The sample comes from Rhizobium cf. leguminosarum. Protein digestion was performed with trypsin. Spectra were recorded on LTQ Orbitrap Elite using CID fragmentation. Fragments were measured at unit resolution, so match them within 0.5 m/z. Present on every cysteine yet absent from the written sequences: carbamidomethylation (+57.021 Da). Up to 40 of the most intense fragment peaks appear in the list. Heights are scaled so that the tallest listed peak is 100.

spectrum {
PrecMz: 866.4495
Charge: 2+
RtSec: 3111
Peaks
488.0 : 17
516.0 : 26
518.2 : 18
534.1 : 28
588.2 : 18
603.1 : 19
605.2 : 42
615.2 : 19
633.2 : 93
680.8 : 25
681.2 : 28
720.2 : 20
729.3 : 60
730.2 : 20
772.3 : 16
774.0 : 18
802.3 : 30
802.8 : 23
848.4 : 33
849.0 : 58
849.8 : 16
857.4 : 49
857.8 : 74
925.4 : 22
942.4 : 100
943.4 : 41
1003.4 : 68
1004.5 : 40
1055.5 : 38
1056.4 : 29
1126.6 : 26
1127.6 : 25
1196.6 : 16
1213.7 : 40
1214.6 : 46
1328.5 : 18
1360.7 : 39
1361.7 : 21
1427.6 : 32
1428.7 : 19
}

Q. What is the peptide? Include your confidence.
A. GAGWFSAIGRPNNVGTK
Conf.: near certain

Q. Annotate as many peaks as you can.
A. 518.2 (y5) | 588.2 (b6-H2O) | 615.2 (y6-NH3) | 681.2 (y13++) | 729.3 (y7) | 730.2 (y7 M+1) | 772.3 (b8-H2O) | 774.0 (y14++) | 802.3 (y15++) | 857.8 (prec-H2O++) | 925.4 (y9-NH3) | 942.4 (y9) | 943.4 (y9 M+1) | 1003.4 (b10) | 1004.5 (b10 M+1) | 1055.5 (y10) | 1056.4 (y10 M+1) | 1126.6 (y11) | 1196.6 (b12-H2O or y12-NH3) | 1213.7 (y12) | 1214.6 (b12) | 1328.5 (b13) | 1360.7 (y13) | 1361.7 (y13 M+1) | 1427.6 (b14) | 1428.7 (b14 M+1)

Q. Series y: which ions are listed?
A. y5, y7, y9, y10, y11, y12, y13, y14 and y15.

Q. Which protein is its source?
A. NADH-quinone oxidoreductase subunit NuoF (nuoF, A0ACD5F8I1, Rhizobium leguminosarum), residues 224 to 240 (not unique: other genes encoding it, 1).

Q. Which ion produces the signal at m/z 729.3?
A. The ion at m/z 729.3 is y7, corresponding to the last 7 residues (PNNVGTK), charge 1+.

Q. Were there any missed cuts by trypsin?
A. There are none.